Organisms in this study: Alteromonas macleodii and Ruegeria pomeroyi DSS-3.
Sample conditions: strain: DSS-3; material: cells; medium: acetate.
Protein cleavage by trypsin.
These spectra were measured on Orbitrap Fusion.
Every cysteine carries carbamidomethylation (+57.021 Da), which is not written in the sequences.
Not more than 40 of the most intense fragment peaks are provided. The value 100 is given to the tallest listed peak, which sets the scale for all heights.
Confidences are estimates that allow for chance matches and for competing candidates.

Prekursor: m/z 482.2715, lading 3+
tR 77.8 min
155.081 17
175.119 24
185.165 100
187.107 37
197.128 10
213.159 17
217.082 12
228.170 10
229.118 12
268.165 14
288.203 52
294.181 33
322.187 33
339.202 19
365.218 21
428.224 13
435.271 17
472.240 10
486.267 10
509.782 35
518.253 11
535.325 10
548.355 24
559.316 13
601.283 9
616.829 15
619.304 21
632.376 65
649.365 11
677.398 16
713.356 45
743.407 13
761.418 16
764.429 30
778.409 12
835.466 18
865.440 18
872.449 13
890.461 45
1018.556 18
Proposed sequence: VIDVKEEPGLAFK - firm
PTMs: none
Explained intensity: 55%
Bonds covered: 9 of 12
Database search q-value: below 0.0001
Protein: Protein HflC (hflC, Q5LTT2)
Order taken from the database: V1-I2, G9-L10, F12-K13
Labelled peaks: 155.081 PG internal | 185.165 a2 | 213.159 b2 | 228.170 VK internal | 229.118 ID internal | 268.165 y5^2+ | 294.181 y2 | 339.202 PGLA internal | 365.218 y3 | 472.240 DVKE internal | 486.267 PGLAF internal | 509.782 y9^2+ | 535.325 y5 | 559.316 y10^2+ | 616.829 y11^2+ | 632.376 y6 | 743.407 y7-H2O | 761.418 y7 | 872.449 y8-H2O | 890.461 y8 | 1018.556 y9
Probable co-eluting peptide: GAASEIFLR (2+, m/z 482.27): 175.119 y1 | 288.203 y2 | 435.271 y3 | 548.355 y4 | 677.398 y5 | 764.429 y6 | 835.466 y7